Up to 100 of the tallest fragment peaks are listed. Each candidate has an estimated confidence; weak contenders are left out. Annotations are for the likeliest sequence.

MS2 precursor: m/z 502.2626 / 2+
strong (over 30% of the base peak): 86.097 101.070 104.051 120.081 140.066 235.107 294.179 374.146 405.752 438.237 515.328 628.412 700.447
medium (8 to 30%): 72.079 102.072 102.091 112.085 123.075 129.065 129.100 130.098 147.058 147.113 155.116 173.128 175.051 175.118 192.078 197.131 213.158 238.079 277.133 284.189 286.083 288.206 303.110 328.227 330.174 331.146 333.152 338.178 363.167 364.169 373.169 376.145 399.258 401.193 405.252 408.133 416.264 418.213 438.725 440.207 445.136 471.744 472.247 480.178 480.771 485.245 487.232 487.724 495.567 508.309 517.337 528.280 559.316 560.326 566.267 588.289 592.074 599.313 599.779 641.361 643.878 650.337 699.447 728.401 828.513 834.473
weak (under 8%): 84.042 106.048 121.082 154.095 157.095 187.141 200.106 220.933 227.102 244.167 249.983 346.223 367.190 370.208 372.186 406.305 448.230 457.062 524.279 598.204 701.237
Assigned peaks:
y1	147.113
y2	294.179
y4	528.280
y5	641.361
y6	728.401
y7(2+)	438.237
b2	129.065
b4	363.167
a2	101.070
immonium L/I	86.097
immonium F	120.081
a2 isotope	102.072
immonium F isotope	121.082
Proposed peptide: GAFSLAYFK
Estimated confidence: probable, 90%
Alternatives: -
Mods: none; Intensity explained: 23%; Bond coverage: 6 of 8; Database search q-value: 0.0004; Protein match: Iron transporter (iucA, I3R9H0); Residues: 187-195; Protein's organism: Haloferax mediterranei; Order taken from the database: G1-A2, A6-Y7

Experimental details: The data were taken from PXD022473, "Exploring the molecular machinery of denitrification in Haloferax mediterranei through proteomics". Source organism: Haloferax mediterranei ATCC 33500. Sample details: strain: R-4 (ATCC 33500); material: membrane fraction (detergent micelles); genotype: wild type; treatment: anaerobic with 50 mM nitrate (denitrifying); time: 6 days anaerobic incubation; medium: 20% salt water with 0.5% yeast extract; extract: Triton X-100 solubilised membrane proteins; method: reversed-phase peptide LC, positive ESI QTOF, Auto MS/MS. Proteins were digested with trypsin. MS2 fragmentation method: CID.